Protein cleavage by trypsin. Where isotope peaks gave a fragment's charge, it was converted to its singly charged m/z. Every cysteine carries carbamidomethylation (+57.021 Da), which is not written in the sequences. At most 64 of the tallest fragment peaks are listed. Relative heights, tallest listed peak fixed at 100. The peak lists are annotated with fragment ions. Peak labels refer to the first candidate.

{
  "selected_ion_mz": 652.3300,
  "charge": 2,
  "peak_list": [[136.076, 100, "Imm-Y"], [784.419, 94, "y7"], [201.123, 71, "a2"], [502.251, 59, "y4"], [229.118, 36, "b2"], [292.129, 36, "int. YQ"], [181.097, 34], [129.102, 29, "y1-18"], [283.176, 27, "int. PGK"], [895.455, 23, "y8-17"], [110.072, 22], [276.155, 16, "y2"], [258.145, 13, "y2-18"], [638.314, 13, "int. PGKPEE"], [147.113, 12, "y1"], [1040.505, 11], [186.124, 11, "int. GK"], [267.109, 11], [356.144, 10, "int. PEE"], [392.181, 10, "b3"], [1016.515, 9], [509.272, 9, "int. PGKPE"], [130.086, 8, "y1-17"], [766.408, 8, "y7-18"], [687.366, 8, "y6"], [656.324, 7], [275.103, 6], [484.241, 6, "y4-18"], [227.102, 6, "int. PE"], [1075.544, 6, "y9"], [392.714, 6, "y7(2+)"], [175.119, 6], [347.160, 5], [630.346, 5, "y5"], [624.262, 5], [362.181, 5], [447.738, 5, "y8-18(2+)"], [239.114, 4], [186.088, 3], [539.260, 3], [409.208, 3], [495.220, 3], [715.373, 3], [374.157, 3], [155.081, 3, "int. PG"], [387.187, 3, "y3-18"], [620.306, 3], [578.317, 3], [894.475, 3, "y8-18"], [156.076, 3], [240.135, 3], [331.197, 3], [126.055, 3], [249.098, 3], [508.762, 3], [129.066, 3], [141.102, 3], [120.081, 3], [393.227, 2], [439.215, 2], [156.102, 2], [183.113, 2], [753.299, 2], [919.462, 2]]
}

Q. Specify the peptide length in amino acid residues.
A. Peptide length = 11 residues.

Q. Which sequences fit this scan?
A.
1. DIYQPGKPEEK, 0.99

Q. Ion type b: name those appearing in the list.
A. b2 and b3.